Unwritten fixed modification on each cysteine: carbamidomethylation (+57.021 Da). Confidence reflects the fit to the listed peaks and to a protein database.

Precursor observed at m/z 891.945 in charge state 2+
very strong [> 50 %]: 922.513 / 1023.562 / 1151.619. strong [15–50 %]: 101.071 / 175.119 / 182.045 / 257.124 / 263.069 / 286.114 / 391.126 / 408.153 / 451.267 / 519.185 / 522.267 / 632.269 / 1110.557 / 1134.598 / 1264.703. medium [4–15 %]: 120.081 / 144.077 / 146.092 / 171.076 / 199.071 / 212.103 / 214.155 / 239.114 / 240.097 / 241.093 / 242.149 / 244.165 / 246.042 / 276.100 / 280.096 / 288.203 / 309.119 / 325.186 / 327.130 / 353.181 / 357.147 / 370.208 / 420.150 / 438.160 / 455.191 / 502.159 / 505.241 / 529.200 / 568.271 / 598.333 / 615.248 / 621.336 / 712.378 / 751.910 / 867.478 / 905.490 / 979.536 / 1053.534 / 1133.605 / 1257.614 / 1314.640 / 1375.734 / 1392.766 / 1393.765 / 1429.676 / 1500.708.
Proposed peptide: DM(ox)QQLQTPLNFYLR
Est. probability: 99%
Elemental formula: C79H123N21O24S; Calculated monoisotopic mass: 1781.8771 Da; Matched intensity: 66%; Backbone bonds with an ion: 11 of 13; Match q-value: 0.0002; Organism: Chlorella vulgaris; Order taken from the database: D1-M2, P8-L9
Matched peaks:
m/z 175.119: y1
m/z 288.203: y2
m/z 451.267: y3
m/z 598.333: y4
m/z 712.378: y5
m/z 922.513: y7
m/z 1023.562: y8
m/z 1151.619: y9
m/z 1264.703: y10
m/z 1392.766: y11
m/z 263.069: b2
m/z 391.126: b3
m/z 519.185: b4
m/z 632.269: b5
m/z 905.490: y7-NH3
m/z 1133.605: y9-H2O
m/z 1134.598: y9-NH3
m/z 1375.734: y11-NH3
m/z 751.910: y12-H2O²⁺
m/z 199.071: b2-CH4SO
m/z 327.130: b3-CH4SO
m/z 455.191: b4-CH4SO
m/z 502.159: b4-NH3
m/z 568.271: b5-CH4SO
m/z 615.248: b5-NH3
m/z 214.155: int. QL-CO
m/z 242.149: int. QL
m/z 257.124: int. QQ
m/z 276.100: int. M(ox)Q
m/z 325.186: int. PLN
m/z 370.208: int. QQL
m/z 101.071: imm Q
m/z 120.081: imm F
m/z 1393.765: y11+i

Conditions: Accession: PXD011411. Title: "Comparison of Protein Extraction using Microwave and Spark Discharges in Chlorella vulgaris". Taxon: Chlorella vulgaris. Conditions of this sample: material: whole cells; treatment: spark discharge; extract: pellet; time: directly processed. The proteins underwent trypsin digestion. Spectra were recorded on Q Exactive using HCD fragmentation.